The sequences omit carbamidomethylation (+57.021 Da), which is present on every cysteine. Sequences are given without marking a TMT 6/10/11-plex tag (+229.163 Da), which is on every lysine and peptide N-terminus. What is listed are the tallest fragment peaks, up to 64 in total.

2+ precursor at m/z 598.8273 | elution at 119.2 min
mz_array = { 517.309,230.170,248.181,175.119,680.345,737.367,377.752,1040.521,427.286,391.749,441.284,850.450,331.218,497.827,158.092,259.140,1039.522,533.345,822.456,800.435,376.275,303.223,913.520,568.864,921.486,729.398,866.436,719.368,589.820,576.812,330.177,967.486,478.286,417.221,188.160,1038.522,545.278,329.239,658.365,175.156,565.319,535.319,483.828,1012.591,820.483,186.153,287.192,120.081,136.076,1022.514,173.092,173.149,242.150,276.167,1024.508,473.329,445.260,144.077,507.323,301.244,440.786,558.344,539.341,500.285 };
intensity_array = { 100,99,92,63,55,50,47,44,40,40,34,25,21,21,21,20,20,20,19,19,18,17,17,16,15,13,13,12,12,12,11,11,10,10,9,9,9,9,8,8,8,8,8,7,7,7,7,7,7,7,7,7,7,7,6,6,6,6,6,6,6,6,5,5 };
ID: TFSDGLATR
Estimated probability: 99%
PTMs: only the fixed ones | Elemental formula: C49[13C]4H86N13[15N]O17 | Calculated monoisotopic mass: 1195.6400 Da | Error: +0.0 ppm | Matched intensity: 48% | Cleavages seen: 8 of 8 | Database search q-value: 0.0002 | Protein's organism: Homo sapiens
Fragment annotation: y1 +R = 175.12 | y2 +T = 276.17 | y5 +GLA = 517.31 | y7 +SD = 719.37 | y8 +F = 866.44 | b1 +T = 331.22 | b2 +F = 478.29 | b3 +S = 565.32 | b4 +D = 680.35 | b5 +G = 737.37 | b6 +L = 850.45 | b7 +A = 921.49 | y1-NH3 = 158.09 | y2-NH3 = 259.14 | y3-NH3 = 330.18 | y5-NH3 = 500.29 | a1 = 303.22 | a6 = 822.46 | parent-H2O^2+ = 589.82 | internal GLA = 242.15 | imm F = 120.08 | tag ion = 230.17

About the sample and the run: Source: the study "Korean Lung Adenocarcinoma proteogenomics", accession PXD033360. Sample: Homo sapiens. Experimental condition: material: lung tissue; clinical group: never-smoker lung adenocarcinoma without EGFR or ALK alteration; extract: tryptic peptides, high-pH reversed-phase fraction, global proteome; fraction: 17. The proteins had been digested by trypsin. MS/MS on Q Exactive, fragmentation by HCD.